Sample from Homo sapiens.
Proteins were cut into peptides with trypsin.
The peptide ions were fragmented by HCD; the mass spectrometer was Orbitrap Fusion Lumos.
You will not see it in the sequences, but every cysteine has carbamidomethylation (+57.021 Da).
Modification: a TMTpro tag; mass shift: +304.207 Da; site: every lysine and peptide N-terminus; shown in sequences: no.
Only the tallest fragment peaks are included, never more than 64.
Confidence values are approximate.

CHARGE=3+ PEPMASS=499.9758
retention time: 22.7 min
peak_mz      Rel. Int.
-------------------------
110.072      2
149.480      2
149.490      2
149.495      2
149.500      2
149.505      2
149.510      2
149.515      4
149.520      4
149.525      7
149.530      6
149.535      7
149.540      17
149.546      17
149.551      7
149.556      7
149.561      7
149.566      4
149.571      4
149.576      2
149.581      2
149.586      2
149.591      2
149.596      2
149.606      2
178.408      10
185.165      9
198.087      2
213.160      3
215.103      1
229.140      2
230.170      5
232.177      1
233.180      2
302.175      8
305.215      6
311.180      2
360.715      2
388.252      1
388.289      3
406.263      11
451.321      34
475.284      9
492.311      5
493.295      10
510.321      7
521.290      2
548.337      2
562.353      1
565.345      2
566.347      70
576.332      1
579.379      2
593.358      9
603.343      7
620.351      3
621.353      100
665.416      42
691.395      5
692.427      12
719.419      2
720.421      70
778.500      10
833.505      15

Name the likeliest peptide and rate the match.
TSQVLVDK
Est. probability: 0.99

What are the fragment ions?
int. VL-CO at 185.165 | int. VL at 213.160 | int. VD at 215.103 | whole tag at 305.215 | b1+ at 406.263 | y1+ at 451.321 | b2-H2O+ at 475.284 | b2+ at 493.295 | y2-H2O+ at 548.337 | y2+ at 566.347 | a3+ at 593.358 | b3-H2O+ at 603.343 | b3+ at 621.353 | y3+ at 665.416 | a4+ at 692.427 | b4+ at 720.421 | y4+ at 778.500 | b5+ at 833.505

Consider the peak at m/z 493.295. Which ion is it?
The ion b2+ accounts for m/z 493.295: the first 2 residues (TS), charge 1+.

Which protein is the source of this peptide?
Multifunctional protein CAD (CAD, P27708), residues 585 to 592.

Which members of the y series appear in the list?
y1, y2, y3 and y4.